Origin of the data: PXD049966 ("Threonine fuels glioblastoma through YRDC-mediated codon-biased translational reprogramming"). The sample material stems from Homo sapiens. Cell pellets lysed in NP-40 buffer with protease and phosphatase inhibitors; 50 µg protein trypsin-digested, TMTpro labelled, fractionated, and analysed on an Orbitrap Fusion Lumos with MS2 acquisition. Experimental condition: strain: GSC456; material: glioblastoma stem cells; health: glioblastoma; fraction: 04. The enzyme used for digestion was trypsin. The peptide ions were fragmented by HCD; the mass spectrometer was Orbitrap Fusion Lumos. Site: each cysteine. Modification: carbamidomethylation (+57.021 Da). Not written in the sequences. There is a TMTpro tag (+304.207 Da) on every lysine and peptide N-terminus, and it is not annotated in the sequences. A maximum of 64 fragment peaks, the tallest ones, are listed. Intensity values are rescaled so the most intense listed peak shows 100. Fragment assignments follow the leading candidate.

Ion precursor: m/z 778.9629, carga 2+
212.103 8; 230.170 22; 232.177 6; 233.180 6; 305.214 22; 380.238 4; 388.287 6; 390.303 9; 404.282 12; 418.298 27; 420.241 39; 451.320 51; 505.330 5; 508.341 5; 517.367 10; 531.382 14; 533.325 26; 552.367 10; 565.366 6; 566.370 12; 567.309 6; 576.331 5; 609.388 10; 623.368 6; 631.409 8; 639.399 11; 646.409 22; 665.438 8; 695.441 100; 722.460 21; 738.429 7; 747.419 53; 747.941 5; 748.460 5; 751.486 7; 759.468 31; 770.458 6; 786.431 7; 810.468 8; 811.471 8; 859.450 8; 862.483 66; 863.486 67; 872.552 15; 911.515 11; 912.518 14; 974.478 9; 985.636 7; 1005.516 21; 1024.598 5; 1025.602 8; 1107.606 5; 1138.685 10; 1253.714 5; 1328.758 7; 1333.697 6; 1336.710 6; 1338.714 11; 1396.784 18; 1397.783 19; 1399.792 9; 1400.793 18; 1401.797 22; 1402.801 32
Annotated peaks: y1 +K = 451.320, y3 +PF = 695.441, y4 +D = 810.468, y5 +T = 911.515, y6 +I = 1024.598, b1 +D = 420.241, b2 +I = 533.325, b3 +I = 646.409, b5 +TD = 862.483, a2 = 505.330, tag ion = 305.214, b5 isotope = 863.486
Suggested sequence: DIITDPFK
How sure: 0.99
PTMs: only the fixed ones
Chemical formula: C60[13C]14H119N11[15N]4O20
Theoretical neutral mass: 1555.9107 Da
Precursor mass error: +0.4 ppm
Share of listed intensity explained: 41%
Backbone bonds with an ion: 6 of 7
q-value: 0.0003
Source protein: Arsenite methyltransferase (AS3MT, Q9HBK9)
Position in protein: 341-348
Species: Homo sapiens